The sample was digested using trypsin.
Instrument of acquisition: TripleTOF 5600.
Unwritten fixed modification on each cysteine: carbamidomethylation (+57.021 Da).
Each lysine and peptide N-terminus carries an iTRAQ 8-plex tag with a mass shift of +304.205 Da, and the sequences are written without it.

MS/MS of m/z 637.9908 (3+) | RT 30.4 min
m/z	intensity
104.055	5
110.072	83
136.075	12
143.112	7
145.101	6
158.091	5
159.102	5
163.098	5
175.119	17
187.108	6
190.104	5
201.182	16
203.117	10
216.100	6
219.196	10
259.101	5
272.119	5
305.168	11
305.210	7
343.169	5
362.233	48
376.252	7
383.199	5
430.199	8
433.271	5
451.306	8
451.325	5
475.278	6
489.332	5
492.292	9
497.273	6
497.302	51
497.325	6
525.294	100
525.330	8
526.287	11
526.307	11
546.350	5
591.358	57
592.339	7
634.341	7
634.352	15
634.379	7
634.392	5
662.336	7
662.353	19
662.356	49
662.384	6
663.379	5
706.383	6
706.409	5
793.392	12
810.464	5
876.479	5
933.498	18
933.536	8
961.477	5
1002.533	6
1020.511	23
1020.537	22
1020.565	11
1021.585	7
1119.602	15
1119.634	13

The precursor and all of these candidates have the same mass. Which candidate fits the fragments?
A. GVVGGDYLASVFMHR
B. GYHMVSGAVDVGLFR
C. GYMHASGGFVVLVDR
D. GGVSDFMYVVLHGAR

The peptide is GYHMVSGAVDVGLFR (B). Looking at matched b and y ions, we get 2 for A, 12 for B, 5 for C and 2 for D.

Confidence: 0.99
Fragment assignments:
  175.119 y1
  492.292 y4
  591.358 y5
  706.383 y6
  876.479 y8
  933.498 y9
  1020.537 y10
  1119.602 y11
  362.233 b1
  525.294 b2
  662.356 b3
  793.392 b4
  158.091 y1-NH3
  1002.533 y10-H2O
  961.477 b6-H2O
  497.302 a2
  634.352 a3
  187.108 VS internal
  216.100 SGA internal
  272.119 DVG internal
  104.055 imm(M)
  110.072 imm(H)
  136.075 imm(Y)
  305.210 intact tag
  526.307 b2 isotope